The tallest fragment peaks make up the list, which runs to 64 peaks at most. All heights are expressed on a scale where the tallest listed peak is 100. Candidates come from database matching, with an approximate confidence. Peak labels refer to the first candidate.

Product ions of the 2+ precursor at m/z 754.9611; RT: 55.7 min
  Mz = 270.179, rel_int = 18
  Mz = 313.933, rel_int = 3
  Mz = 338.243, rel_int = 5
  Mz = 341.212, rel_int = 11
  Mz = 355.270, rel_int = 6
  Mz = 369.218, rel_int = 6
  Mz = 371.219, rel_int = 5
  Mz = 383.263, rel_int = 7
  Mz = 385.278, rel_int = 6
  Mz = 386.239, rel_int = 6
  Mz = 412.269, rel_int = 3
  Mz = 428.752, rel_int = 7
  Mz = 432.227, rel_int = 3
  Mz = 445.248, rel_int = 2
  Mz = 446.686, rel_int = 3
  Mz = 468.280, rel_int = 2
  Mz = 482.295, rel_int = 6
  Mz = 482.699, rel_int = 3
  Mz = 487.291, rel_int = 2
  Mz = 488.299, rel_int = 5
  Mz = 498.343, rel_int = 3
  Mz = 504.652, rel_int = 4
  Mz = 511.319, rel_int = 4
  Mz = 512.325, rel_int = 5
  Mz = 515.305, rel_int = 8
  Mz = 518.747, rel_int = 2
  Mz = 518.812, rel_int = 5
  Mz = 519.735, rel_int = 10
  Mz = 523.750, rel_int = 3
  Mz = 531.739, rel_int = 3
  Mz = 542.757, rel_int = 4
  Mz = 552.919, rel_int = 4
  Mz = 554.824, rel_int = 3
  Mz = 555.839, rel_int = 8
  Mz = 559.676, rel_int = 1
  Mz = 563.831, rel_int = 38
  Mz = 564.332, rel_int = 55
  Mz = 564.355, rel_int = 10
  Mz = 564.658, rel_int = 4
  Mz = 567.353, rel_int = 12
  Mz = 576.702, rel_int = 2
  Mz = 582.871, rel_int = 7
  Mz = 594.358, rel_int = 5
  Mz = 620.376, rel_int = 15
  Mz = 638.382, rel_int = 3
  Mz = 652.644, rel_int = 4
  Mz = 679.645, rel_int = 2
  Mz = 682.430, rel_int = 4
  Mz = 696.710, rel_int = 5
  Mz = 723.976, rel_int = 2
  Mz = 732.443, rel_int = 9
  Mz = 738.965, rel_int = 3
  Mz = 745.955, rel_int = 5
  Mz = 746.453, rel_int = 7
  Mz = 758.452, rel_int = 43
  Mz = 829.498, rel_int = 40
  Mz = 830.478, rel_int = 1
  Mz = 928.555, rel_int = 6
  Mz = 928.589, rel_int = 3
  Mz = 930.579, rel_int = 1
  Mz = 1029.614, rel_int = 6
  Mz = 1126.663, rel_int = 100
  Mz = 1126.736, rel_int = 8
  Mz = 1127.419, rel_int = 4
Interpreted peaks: 498.343 (y4), 758.452 (y6), 829.498 (y7), 928.555 (y8), 1029.614 (y9), 515.305 (y9²⁺), 1126.663 (y10), 563.831 (y10²⁺), 620.376 (y11²⁺), 270.179 (b3), 383.263 (b4), 554.824 (y10-H2O²⁺), 355.270 (a4), 745.955 (p-H2O²⁺), 746.453 (p-NH3²⁺), 487.291 (int. PYLL)
Peptide call: LGVIPTVAPYLLPR, confident
Molecular formula: C73H121N17O17; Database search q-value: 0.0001; Taxon: Caulobacter vibrioides; Order not shown by the fragments: L1-V3, P9-Y10, L11-R14

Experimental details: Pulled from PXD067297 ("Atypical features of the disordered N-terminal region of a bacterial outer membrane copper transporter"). organism=Caulobacter vibrioides NA1000. Conditions of this sample: strain: NA1000; medium: PYE. Proteins were proteolysed with trypsin. Which instrument? timsTOF Pro.